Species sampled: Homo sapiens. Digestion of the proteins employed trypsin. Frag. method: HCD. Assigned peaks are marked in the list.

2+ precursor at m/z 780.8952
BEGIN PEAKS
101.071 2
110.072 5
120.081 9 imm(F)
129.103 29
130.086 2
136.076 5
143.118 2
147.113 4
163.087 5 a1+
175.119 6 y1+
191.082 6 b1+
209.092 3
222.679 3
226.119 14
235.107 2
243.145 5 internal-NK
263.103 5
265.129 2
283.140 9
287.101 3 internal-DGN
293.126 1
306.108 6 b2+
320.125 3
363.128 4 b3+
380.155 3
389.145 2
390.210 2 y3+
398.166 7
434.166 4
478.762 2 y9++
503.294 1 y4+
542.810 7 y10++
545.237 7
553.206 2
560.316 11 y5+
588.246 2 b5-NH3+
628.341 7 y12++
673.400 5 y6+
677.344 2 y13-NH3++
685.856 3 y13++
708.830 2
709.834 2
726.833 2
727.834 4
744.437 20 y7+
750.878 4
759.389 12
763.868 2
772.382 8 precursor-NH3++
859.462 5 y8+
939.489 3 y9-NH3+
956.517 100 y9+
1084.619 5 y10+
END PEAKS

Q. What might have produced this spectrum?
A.
1. (carb)-FDGNKPDALGLNTR (prob. 99%)

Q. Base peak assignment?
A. The signal at m/z 956.517 is annotated y9+: the last 9 residues (PDALGLNTR), charge 1+.

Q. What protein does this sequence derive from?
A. UDP-glucuronosyltransferase 2B10 (UGT2B10, P36537), residues 338 to 351; it is shared, with other genes numbering 2.